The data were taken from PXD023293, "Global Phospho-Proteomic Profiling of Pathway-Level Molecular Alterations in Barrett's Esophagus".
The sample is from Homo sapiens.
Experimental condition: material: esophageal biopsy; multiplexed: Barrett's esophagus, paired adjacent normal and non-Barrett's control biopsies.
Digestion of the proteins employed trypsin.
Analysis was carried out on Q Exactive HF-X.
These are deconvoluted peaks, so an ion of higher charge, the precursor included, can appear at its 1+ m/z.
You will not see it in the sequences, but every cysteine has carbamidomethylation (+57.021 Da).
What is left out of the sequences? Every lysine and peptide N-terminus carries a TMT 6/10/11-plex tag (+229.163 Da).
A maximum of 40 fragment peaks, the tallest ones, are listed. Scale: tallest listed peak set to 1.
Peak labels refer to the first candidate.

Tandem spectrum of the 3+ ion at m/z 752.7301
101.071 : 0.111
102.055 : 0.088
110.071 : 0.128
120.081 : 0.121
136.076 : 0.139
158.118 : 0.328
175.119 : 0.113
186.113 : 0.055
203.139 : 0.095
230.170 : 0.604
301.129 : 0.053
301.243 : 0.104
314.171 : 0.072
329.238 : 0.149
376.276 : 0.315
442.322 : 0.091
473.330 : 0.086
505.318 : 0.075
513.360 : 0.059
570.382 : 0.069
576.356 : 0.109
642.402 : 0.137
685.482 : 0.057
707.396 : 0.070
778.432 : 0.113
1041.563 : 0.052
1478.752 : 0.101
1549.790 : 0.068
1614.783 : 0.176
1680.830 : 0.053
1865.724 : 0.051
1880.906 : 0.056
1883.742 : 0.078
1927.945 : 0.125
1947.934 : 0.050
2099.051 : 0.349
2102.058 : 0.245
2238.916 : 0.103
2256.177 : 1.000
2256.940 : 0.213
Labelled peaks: y_1 +K 376.276, y_2 +E 505.318, y_3 +A 576.356, y_4 +M 707.396, y_5 +A 778.432, y_11 1614.783, y_14 +LAE 1927.945, b_1 +V 329.238, b_2 +L 442.322, b_3 +A 513.360, b_4 +E 642.402, b_10 1478.752, b_11 +A 1549.790, b_12 +M 1680.830, b_14 +AE 1880.906, b_7-NH3 1041.563, a_1 301.243, prec 2256.177, LAE internal 314.171, immonium Q 101.071, immonium E 102.055, immonium Y 136.076, whole tag 230.170
Likeliest peptide: VLAEMREQYEAMAEK, 99%
Modifications: only the fixed ones; Elemental formula: C92[13C]8H164N22[15N]2O30S2; Matched intensity: 64%; Taxon: Homo sapiens; Order not shown by the fragments: M5-E10